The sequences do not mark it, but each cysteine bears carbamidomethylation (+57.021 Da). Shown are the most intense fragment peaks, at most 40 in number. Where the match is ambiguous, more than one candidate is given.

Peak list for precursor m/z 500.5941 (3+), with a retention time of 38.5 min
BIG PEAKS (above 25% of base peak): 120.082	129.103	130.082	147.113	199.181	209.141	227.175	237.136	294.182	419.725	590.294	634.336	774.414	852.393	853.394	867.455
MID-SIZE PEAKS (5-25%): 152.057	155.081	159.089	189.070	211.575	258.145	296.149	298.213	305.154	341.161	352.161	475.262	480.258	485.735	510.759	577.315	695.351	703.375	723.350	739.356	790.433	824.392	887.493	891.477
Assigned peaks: 147.113 [y1 +K]; 294.182 [y2 +F]; 577.315 [y4 +PW]; 634.336 [y5 +G]; 790.433 [y7 +GV]; 891.477 [y8 +T]; 237.136 [b2 +HV]; 352.161 [b3 +D]; 480.258 [b4 +K]; 305.154 [b5 2+ +E]; 510.759 [b10 2+]; 129.103 [y1-H2O]; 296.149 [b5-H2O 2+]; 209.141 [a2]; 258.145 [internal TGV]; 341.161 [internal GPW]; 120.082 [immonium F]
Match: HVDKETGVGPWFK (99%)
Elemental formula: C70H102N18O19; Calculated monoisotopic mass: 1498.7569 Da; Error: +2.4 ppm; Share of listed intensity explained: 41%; Cleavages seen: 10 of 12; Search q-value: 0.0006; Observed mass: 1498.760 Da

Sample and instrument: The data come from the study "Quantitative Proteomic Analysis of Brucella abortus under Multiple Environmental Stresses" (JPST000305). The sample derives from Brucella abortus. Brucella abortus was exposed for 3 h to seven single stresses (serum, nutrient starvation, acid/heat/salt/osmotic, peroxide/nitric oxide, oxygen deficiency, iron limitation, polymyxin B) and a combined multi-stress, then compared with a control grown in tryptic soy broth. Label-free proteomics quantified the proteome changes, with two biological and two technical replicates per condition. Recorded for this sample: strain: 104-M; material: cells. Digestion of the proteins employed trypsin. Source instrument: Q Exactive.